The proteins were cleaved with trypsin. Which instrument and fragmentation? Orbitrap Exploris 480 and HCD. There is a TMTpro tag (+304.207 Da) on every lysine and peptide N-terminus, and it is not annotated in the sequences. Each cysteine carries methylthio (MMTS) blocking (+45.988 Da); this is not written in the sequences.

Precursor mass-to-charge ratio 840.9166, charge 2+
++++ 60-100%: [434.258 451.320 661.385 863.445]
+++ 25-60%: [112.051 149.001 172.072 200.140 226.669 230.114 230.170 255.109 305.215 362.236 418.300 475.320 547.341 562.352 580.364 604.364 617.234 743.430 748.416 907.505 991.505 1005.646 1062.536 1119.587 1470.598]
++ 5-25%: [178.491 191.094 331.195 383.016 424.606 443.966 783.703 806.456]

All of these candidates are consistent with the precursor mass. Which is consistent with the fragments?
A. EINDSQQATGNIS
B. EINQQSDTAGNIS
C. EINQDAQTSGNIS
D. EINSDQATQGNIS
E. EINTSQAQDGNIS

Answer D: EINSDQATQGNIS. Count of matched b and y ions: 5 for A, 3 for B, 3 for C, 7 for D and 3 for E.

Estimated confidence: very high
Assigned peaks: 305.215 tag ion | 434.258 b1 | 547.341 b2 | 661.385 b3 | 748.416 b4 | 863.445 b5 | 991.505 b6 | 1062.536 b7